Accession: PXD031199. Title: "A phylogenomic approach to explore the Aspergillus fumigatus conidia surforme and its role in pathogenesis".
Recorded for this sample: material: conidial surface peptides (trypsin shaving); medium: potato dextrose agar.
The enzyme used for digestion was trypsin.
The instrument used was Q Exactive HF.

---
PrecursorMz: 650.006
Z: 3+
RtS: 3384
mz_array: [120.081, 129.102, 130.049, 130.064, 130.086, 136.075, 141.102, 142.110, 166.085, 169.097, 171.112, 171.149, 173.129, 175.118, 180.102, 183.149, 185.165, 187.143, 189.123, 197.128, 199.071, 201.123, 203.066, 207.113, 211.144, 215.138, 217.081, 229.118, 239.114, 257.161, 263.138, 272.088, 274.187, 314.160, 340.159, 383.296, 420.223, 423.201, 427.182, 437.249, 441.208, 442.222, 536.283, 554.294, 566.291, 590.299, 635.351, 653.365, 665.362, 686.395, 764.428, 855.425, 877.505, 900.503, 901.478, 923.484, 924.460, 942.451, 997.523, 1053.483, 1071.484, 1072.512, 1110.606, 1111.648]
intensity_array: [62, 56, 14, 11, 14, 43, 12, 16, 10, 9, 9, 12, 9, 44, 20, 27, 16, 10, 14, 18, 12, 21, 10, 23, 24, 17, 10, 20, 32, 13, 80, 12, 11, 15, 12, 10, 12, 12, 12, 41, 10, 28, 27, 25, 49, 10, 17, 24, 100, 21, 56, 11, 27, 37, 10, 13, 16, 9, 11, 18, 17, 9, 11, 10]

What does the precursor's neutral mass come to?
1946.996 Da, which is the difference m/z − 1.00728 multiplied by 3.

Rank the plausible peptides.
THTTIVSDSELVVEYVR (near certain)

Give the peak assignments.
665.36 is y5 | 263.14 is int YV | 764.43 is y6 | 566.29 is y4 | 175.12 is y1 | 136.08 is imm Y | 437.25 is y3 | 239.11 is b2 | 877.51 is y7 | 536.28 is b5-H2O | 554.29 is b5 | 653.37 is b6 | 201.12 is int VE-CO | 229.12 is int VE | 1053.48 is b10-H2O | 197.13 is int TI-H2O | 635.35 is b6-H2O | 1071.48 is b10 | 215.14 is int TI | 257.16 is y2-NH3 | 199.07 is int SE-H2O | 423.20 is b4-H2O | 340.16 is b3 | 420.22 is y3-NH3 | 855.43 is b8 | 274.19 is y2 | 441.21 is b4 | 203.07 is int SD | 187.14 is int TI-CO | 217.08 is int SE | 942.45 is b9

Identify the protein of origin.
Aspergillopepsin-2 (IFM60648_03537, A0ABQ1A2B5, Aspergillus lentulus), residues 261 to 277; the same sequence is also encoded elsewhere (other genes: 4).

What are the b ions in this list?
b2, b3, b4, b5, b6, b8, b9 and b10.

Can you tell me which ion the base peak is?
Ion y5 is the peak at m/z 665.362: the last 5 residues (VEYVR), charge 1+.